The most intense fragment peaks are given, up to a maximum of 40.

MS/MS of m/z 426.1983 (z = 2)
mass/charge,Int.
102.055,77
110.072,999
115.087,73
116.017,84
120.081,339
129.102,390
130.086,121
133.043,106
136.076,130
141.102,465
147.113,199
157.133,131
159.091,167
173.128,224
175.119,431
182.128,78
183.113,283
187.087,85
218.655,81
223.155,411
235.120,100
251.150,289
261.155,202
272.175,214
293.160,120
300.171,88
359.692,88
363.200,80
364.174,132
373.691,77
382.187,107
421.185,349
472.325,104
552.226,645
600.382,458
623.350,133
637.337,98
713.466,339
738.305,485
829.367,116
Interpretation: IWMC(+57.02)GGK
Estimated confidence: 99%
Lower-ranked matches: -
Chemical formula: C37H58N10O9S2
Error: -1.1 ppm
Bonds covered: 5 of 6
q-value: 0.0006
Source protein: Polypeptide N-acetylgalactosaminyltransferase 11 (Galnt11, Q921L8)
Position in protein: 361-367
Protein's organism: Mus musculus
Neutral mass: 850.382 Da
Order not fixed by the main ion series: none
What each peak is: 129.102: y1-H2O; 130.086: y1-NH3; 133.043: imm(C(cam)); 147.113: y1; 159.091: imm(W); 261.155: y3; 272.175: a2; 300.171: b2; 421.185: y4; 552.226: y5; 738.305: y6

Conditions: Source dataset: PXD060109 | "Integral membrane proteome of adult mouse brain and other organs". Sampled organism(s): Mus musculus. Enzymatic digestion was performed using trypsin.